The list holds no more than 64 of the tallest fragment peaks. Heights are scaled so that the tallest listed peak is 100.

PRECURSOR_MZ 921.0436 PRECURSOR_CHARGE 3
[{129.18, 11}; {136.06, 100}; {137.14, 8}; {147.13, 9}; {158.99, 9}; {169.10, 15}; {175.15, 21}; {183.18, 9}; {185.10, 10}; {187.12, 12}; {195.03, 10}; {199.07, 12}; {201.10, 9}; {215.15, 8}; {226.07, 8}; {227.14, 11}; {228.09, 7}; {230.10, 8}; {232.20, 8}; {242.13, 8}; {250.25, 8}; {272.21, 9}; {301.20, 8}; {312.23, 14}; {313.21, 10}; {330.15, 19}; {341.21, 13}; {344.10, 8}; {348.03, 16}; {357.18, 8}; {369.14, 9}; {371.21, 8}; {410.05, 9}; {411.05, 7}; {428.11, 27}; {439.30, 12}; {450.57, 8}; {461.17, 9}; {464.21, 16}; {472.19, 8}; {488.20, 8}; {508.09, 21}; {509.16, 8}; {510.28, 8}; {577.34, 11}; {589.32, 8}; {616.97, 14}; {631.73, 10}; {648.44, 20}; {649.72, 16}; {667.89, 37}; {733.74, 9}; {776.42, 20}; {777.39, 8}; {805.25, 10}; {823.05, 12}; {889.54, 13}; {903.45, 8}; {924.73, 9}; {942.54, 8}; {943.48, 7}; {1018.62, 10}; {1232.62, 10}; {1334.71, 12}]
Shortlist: unidentified
Measured neutral mass: 2760.109 Da

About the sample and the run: Organism(s): Mus musculus. The measurements were made on Orbitrap Fusion Lumos. Fragment masses are of low resolution, good to about 0.5 m/z.